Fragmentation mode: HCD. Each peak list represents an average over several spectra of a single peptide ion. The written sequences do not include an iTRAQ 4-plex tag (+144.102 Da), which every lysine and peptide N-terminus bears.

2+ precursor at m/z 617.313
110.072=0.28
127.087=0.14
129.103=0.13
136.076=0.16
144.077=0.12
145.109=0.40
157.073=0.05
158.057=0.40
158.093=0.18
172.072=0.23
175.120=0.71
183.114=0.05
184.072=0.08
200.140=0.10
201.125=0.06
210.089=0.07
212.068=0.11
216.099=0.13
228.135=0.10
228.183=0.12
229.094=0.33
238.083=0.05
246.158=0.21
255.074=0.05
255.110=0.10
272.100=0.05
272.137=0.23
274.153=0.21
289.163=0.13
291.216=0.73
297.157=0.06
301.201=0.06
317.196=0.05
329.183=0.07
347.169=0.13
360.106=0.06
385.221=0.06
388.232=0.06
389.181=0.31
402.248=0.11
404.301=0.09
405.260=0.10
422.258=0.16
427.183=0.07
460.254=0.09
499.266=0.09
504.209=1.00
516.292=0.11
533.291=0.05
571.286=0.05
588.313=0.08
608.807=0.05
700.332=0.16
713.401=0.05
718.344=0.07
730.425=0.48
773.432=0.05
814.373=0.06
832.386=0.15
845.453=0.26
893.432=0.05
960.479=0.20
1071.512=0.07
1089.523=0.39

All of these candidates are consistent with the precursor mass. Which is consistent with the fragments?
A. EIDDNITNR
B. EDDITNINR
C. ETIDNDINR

The answer is B.

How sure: 0.99
What each peak is: 504.209 [b(3)], 175.120 [y(1)], 730.425 [y(6)], 145.109 [intact tag], 389.181 [b(2)], 845.453 [y(7)], 272.137 [y(2)-NH3], 246.158 [a(1)], 274.153 [b(1)], 960.479 [y(8)], 158.093 [y(1)-NH3], 700.332 [b(5)-H2O], 832.386 [b(6)], 216.099 [int(TN)], 289.163 [y(2)], 402.248 [y(3)], 516.292 [y(4)], 200.140 [int(NI-CO)], 228.135 [int(NI)], 499.266 [y(4)-NH3], 718.344 [b(5)], 329.183 [int(ITN)], 385.221 [y(3)-NH3], 814.373 [b(6)-H2O], 608.807 [parent-NH3 2+], 713.401 [y(6)-NH3]